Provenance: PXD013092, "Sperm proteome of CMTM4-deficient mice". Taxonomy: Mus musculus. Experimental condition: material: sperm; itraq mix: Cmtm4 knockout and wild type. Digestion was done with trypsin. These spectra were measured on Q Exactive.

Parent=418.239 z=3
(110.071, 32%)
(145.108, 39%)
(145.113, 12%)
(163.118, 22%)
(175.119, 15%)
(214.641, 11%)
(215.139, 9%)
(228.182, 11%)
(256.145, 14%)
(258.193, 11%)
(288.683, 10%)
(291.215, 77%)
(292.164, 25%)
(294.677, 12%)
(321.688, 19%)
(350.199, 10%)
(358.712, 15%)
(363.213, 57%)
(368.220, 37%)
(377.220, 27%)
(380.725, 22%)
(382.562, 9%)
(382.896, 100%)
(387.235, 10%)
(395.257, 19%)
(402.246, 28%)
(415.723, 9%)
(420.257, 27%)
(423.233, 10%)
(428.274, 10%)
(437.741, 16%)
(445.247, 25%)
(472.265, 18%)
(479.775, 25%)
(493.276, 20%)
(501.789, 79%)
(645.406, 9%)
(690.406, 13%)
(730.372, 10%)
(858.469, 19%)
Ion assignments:
291.215 → y1+
428.274 → y2+
214.641 → y2++
292.164 → y4-NH3++
368.220 → a2+
110.071 → immonium H
145.108 → tag ion
What it could be:
- (itraq4)-NHGISTAHK(itraq4) (fairly confident, 85%)
Mods: an iTRAQ 4-plex tag on the N-terminus and an iTRAQ 4-plex tag on K9 | Molecular formula: C48[13C]6H89N17[15N]2O15 | Matched intensity: 25% | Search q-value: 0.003 | Protein match: Low molecular weight phosphotyrosine protein phosphatase (Acp1, Q561M1) | Protein's organism: Mus musculus | Order taken from the database: N1-A7